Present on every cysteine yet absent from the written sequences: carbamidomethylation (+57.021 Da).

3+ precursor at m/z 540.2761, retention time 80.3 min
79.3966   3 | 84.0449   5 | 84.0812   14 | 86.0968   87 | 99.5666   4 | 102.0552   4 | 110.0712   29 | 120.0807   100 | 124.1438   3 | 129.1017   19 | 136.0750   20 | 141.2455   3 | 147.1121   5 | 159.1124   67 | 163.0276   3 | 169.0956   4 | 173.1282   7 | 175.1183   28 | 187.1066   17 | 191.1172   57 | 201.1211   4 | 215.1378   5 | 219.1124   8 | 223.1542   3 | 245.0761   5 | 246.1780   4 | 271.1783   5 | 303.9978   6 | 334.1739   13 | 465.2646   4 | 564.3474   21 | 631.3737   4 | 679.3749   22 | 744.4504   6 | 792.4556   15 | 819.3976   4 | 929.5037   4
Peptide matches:
1) AFLEDNHLDYIIR: 0.99
Error: -5.3 ppm | Explained intensity: 67% | Bonds covered: 6 of 12 | Observed mass: 1617.806 Da | Order not fixed by the main ion series: A1-F2, L3-N6, Y10-I12
Peak annotations: 84.0449: imm(E-H2O), 86.0968: imm(L/I), 102.0552: imm(E), 110.0712: imm(H), 120.0807: imm(F), 136.0750: imm(Y), 175.1183: y1+, 191.1172: a2+, 219.1124: b2+, 245.0761: internal ED, 271.1783: y2-NH3+, 465.2646: y7++, 564.3474: y4+, 679.3749: y5+, 792.4556: y6+

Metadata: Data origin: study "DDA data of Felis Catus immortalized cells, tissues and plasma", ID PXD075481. The sample was sourced from Felis catus. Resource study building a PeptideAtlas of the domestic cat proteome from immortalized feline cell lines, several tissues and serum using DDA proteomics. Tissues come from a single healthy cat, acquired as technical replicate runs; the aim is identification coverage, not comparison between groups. Proteins were digested with trypsin. The instrument was Q Exactive HF, and the fragmentation method was HCD.